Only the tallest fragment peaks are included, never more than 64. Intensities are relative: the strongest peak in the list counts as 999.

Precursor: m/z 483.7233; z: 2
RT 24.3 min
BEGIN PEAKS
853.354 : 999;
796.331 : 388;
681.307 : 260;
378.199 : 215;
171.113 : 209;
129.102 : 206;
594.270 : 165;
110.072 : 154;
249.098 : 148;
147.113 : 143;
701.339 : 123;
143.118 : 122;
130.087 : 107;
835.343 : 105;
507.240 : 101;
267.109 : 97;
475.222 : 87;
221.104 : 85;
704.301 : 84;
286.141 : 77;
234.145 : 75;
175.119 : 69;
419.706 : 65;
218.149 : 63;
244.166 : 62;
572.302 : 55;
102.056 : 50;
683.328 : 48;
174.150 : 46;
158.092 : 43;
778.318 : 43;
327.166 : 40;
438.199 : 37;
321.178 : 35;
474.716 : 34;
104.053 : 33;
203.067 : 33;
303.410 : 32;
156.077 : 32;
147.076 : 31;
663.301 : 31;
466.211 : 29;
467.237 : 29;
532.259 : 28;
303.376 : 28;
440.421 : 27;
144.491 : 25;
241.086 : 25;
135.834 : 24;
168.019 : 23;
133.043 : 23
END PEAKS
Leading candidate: LGDSSEGSSK [99%]
Formula: C37H63N11O19
Monoisotopic mass: 965.4302 Da
Error: +1.9 ppm
Explained intensity: 67%
Bonds covered: 9 of 9
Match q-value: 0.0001
Precursor neutral mass: 965.432 Da
Order not shown by the fragments: none
Fragment annotation: 147.113 (y1); 234.145 (y2); 321.178 (y3); 378.199 (y4); 507.240 (y5); 594.270 (y6); 681.307 (y7); 796.331 (y8); 853.354 (y9); 171.113 (b2); 286.141 (b3); 129.102 (y1-H2O); 130.087 (y1-NH3); 663.301 (y7-H2O); 778.318 (y8-H2O); 835.343 (y9-H2O); 143.118 (a2); 474.716 (precursor-H2O++); 203.067 (internal DS); 102.056 (imm E)

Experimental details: Proteolytic enzyme: trypsin. Instrument used: Q Exactive. Fragmentation used: HCD.